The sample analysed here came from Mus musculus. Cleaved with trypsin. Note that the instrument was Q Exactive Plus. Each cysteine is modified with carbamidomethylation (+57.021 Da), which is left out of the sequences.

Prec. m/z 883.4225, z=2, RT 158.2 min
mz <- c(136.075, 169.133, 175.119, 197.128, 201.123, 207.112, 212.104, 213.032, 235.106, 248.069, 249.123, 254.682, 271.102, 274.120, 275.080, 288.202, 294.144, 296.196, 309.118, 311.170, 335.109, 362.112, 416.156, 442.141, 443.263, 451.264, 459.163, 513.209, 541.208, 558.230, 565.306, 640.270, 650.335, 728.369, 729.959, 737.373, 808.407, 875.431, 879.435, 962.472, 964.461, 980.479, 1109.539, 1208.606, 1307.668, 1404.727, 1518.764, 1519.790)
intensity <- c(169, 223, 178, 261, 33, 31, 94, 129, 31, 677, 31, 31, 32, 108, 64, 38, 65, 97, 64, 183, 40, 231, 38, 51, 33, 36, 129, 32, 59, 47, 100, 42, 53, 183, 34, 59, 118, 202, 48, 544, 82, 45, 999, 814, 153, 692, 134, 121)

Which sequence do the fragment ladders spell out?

The precursor, m/z 883.4225 with charge state 2+, has neutral mass 1764.830 Da.

The y series is read from the C-terminus and starts from water plus a proton (19.018):
y1 175.119: +156.101 = R
y2 288.202: +113.083 = L/I
y3 451.264: +163.062 = Y
y4 565.306: +114.042 = N
y5 728.369: +163.063 = Y
y6 875.431: +147.062 = F
y7 962.472: +87.041 = S
y8 1109.539: +147.067 = F
y9 1208.606: +99.067 = V
y10 1307.668: +99.062 = V
y11 1404.727: +97.059 = P
y12 1518.764: +114.037 = N
MH+ minus the last y ion: 247.07 = maybe C(+57.02) + S; order not shown

For the b series, read from the N-terminus and start from a proton (1.007):
b2 248.069: +247.062 = maybe C(+57.02) + S; order not shown
b3 362.112: +114.043 = N
b4 459.163: +97.051 = P
b5 558.230: +99.067 = V

What the steps support is <247.062>NPVVFSFYNYLR; they leave the rest open. L is written for L/I.

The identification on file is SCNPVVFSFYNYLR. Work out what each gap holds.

SC(cam) weighs 247.063, for the gap of 247.062.
Its calculated mass is 1764.829 Da, and the precursor gives 1764.830.

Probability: 99%
Ions assigned:
136.075 imm. Y
169.133 internal PV-CO
175.119 y1
197.128 internal PV
207.112 internal FS-CO
212.104 internal NP
235.106 internal FS
248.069 b2
275.080 internal CN
288.202 y2
296.196 internal PVV
311.170 internal NPV
362.112 b3
442.141 b4-NH3
443.263 internal PVVF
451.264 y3
459.163 b4
541.208 b5-NH3
558.230 b5
565.306 y4
640.270 b6-NH3
728.369 y5
875.431 y6
962.472 y7
1109.539 y8
1208.606 y9
1307.668 y10
1404.727 y11
1518.764 y12